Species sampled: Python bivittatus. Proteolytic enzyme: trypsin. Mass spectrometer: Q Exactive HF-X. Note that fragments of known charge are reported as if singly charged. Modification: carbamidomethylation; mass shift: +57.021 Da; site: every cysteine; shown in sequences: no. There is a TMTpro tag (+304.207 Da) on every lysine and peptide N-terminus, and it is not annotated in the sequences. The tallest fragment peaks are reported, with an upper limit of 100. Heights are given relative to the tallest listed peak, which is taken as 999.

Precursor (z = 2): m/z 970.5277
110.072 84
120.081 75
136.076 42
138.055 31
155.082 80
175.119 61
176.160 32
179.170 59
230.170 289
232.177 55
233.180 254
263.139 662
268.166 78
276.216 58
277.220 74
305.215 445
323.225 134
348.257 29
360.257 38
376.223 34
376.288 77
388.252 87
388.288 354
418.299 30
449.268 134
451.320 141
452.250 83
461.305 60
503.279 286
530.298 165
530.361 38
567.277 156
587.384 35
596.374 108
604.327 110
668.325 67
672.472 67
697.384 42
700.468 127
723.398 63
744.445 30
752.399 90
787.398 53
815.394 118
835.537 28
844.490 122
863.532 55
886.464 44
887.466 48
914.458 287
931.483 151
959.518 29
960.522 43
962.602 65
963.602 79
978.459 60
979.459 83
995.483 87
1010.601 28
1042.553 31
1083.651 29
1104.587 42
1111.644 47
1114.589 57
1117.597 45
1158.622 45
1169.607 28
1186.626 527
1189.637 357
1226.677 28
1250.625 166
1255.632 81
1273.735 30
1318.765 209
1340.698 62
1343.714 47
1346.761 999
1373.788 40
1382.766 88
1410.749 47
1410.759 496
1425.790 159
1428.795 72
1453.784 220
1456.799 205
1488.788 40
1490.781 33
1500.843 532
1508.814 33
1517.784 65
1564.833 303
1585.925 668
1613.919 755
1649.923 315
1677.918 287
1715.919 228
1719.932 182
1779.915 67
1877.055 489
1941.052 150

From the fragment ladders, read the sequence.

Since the precursor at m/z 970.5277 has charge 2+, its neutral mass is 1939.041 Da.

The y-ion series, read from the C-terminus, with a start of 19.018 (water plus a proton):
y2 263.139: +244.121 = a gap, perhaps F + P, or L/I + M
y3 376.223: +113.084 = L/I
y5 530.298: +154.075 = a gap, perhaps G + P
y6 962.602: +432.304 = K(+304.21)
y 1373.788: +411.186 = an unresolved gap
What is left from the last y ion to MH+: 566.26 = a gap, perhaps D + M(+15.99), after taking off the terminal +304.21

b series, read from the N-terminus, beginning at a proton (1.007):
b1 452.250: +451.243 = M(+15.99) with the terminal +304.21
b2 567.277: +115.027 = D
b3 668.325: +101.048 = T
b4 815.394: +147.069 = F
b5 978.459: +163.065 = Y
b6 1410.759: +432.300 = K(+304.21)
b8 1564.833: +154.074 = a gap, perhaps G + P
b9 1677.918: +113.085 = L/I
Taking water and the last b ion from MH+ leaves 244.12 = a gap, perhaps F + P, or L/I + M

From these steps alone: M[+15.9949]DTFYK[154.074]L[244.121]. Read L as L or I.

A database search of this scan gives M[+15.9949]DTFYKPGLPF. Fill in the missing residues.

PG accounts for the 154.074 gap (calc. 154.074).
PF accounts for the 244.121 gap (calc. 244.121).
Calculated mass 1939.041 Da; observed 1939.041 Da.

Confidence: 0.99
Labelled peaks:
y2+	263.139
y3+	376.223
y5+	530.298
y6+	962.602
y9+	1373.788
b1+	452.250
b2+	567.277
b3+	668.325
b4+	815.394
b5+	978.459
b6+	1410.759
b8+	1564.833
b9+	1677.918
b2-CH4SO+	503.279
b3-CH4SO+	604.327
b5-CH4SO+	914.458
b6-CH4SO+	1346.761
b7-NH3+	1490.781
b8-CH4SO+	1500.843
b9-CH4SO+	1613.919
a4+	787.398
a6+	1382.766
a9+	1649.923
imm. F	120.081
imm. Y	136.076
whole tag	305.215
y6+ 13C	963.602